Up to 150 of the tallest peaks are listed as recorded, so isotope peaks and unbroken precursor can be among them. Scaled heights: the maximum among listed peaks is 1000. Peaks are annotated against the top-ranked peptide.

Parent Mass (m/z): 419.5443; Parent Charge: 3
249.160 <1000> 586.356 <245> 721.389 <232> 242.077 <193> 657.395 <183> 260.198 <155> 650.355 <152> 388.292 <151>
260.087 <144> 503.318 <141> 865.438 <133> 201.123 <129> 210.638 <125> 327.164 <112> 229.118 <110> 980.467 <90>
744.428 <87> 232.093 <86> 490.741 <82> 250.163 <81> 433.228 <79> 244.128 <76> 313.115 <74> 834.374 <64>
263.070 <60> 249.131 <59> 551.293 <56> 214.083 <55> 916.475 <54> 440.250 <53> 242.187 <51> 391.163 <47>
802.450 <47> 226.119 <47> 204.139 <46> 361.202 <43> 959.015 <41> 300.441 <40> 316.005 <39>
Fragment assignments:
260.198  y2 +LK
388.292  y3 +K
503.318  y4 +D
650.355  y5 +M[Oxidation]
721.389  y6 +A
361.202  y6^2
865.438  y8 +GS
433.228  y8^2
980.467  y9 +D
490.741  y9^2
242.187  y2-H2O
586.356  y5-CH4SO
657.395  y6-CH4SO
744.428  y7-CH4SO
916.475  y9-CH4SO
249.160  a2
201.123  LD-CO internal
229.118  LD internal
242.077  DGS-H2O internal
244.128  DK internal
260.087  DGS internal
263.070  M[Oxidation]D internal
391.163  M[Oxidation]DK internal
250.163  a2 isotope
Peptide call: YLDGSAM[Oxidation]DKLK (99%)
Mods: oxidation on M7
Calculated mass: 1255.6118 Da
Precursor error: -0.6 ppm
Bond coverage: 7 of 10
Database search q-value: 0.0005

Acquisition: Species in the dataset: Synechococcus sp. and Picosynechococcus sp. PCC 7002. In vivo biotin-phenol/H2O2 labelling, bead-beating lysis in RIPA buffer, streptavidin bead enrichment, on-bead trypsin digestion, STAGE-tip desalting; nanoLC on BEH C18 with a 160 min gradient, Q Exactive HF-X top-12 DDA; MaxQuant LFQ. Experimental condition: strain: PCC 7002; material: cells; medium: A+ medium, 37 °C, continuous light; treatment: biotin-phenol 2.5 mM 30 min then H2O2 10 mM 1 min (APEX2 labelling); extract: streptavidin enrichment of biotinylated proteins, on-bead trypsin digest. Proteolysis: trypsin. What were the spectra measured on? Q Exactive HF-X. Where isotope peaks gave a fragment's charge, it was converted to its singly charged m/z.